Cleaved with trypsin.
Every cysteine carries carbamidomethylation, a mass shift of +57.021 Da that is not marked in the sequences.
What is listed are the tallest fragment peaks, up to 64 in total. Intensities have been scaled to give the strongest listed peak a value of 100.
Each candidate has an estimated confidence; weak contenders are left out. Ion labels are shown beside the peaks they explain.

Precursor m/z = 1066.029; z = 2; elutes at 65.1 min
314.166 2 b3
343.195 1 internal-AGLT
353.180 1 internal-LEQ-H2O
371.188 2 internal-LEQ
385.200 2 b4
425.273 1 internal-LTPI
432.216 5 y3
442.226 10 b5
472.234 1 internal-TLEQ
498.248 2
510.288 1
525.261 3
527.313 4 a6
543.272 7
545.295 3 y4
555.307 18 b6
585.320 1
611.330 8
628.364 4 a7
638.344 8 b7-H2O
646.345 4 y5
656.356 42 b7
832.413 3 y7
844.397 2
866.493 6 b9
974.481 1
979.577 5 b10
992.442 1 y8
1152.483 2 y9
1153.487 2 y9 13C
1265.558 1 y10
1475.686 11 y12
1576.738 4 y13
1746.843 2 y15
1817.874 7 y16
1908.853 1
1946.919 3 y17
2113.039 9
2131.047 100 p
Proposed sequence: AIEAGLTPILCCGETLEQR
ID confidence: 0.99
Close rivals: n/a
Chemical formula: C89H151N25O31S2; Monoisotopic mass: 2130.0449 Da; Matched intensity: 88%; Cleavages seen: 13 of 18; Order not fixed by the main ion series: A1-I2, P8-I9, G13-E14, E17-R19